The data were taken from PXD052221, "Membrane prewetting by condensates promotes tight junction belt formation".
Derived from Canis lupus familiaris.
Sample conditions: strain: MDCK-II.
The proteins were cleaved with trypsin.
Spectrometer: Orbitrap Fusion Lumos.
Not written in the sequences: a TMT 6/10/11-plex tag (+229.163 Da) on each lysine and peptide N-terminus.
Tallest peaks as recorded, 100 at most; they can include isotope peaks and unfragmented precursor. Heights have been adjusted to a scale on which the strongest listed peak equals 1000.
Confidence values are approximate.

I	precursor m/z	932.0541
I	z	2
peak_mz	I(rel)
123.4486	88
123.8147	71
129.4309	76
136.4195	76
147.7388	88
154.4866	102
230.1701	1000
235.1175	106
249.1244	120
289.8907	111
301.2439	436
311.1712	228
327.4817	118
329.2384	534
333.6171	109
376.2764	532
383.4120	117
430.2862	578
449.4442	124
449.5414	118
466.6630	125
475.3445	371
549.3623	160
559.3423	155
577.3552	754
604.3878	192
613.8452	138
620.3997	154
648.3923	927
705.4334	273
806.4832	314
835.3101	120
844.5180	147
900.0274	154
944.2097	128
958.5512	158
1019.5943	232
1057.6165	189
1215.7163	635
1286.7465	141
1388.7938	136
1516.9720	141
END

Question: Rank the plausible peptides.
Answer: VTFAPVNVTTEVK (confidence 0.99)

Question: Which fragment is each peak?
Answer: tag ion at 230.1701, b4 at 648.3923, b3 at 577.3552, y9 at 1215.7163, b2 at 430.2862, b1 at 329.2384, y1 at 376.2764, a1 at 301.2439, y2 at 475.3445, y5 at 806.4832, y4 at 705.4334, y7 at 1019.5943, internal PVN at 311.1712, y3 at 604.3878, b8 at 1057.6165, a3 at 549.3623, b7 at 958.5512, b3-H2O at 559.3423, a4 at 620.3997, b6 at 844.5180, y10 at 1286.7465, internal TF at 249.1244

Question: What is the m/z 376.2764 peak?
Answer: m/z 376.2764 = y1; the last residue (K), charge 1+.

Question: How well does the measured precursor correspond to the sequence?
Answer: Compared with the calculated m/z (932.0532), the error amounts to +0.9 ppm.